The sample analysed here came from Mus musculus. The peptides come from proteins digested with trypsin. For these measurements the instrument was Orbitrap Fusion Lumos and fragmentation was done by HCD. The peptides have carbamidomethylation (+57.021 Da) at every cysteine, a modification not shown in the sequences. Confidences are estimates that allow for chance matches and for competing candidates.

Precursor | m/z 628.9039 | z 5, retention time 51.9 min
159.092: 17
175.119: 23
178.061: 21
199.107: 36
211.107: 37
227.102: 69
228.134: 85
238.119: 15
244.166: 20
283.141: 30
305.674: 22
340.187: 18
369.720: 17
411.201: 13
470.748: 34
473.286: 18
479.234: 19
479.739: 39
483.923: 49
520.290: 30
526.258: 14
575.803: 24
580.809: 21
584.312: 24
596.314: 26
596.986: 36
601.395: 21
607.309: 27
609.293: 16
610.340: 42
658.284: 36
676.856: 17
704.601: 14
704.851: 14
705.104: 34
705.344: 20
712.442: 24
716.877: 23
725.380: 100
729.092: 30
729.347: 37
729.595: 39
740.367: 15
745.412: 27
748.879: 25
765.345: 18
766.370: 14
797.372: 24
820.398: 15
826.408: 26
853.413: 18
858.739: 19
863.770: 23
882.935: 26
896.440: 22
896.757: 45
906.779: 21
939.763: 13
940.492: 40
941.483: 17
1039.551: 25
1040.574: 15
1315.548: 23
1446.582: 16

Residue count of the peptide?
It contains 27 residues.

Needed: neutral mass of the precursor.
In daltons, 3139.483, from (m/z − 1.00728) × 5.

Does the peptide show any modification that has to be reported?
Affirmative: phosphorylation on S11.

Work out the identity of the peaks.
175.119 y1
199.107 internal PE-CO
211.107 b2-NH3
227.102 internal PE
228.134 b2
283.141 internal PGQ
305.674 y5^2
340.187 internal PEI
369.720 y6^2
411.201 internal PGQQ
470.748 y8^2
473.286 y4
483.923 y13^3
520.290 y9^2
575.803 y10-NH3^2
584.312 y10^2
596.314 b10-H2O^2
610.340 y5
676.856 y12^2
716.877 y13-NH3^2
725.380 y13^2
797.372 b14-H3PO4^2
858.739 y22^3
882.935 y16^2
896.440 y23^3
940.492 y8
1039.551 y9

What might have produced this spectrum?
1. VQPEIEELDRS(ph)PSMPGQQVSDKHQLGR (90%)
2. VQPEIEELDRSPS(ph)MPGQQVSDKHQLGR (10%)
The site of the modification is ambiguous.

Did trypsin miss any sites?
2, after R10 and K22.

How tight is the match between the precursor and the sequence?
With a calculated m/z of 628.9024, the error comes to +2.3 ppm.

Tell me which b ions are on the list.
b2.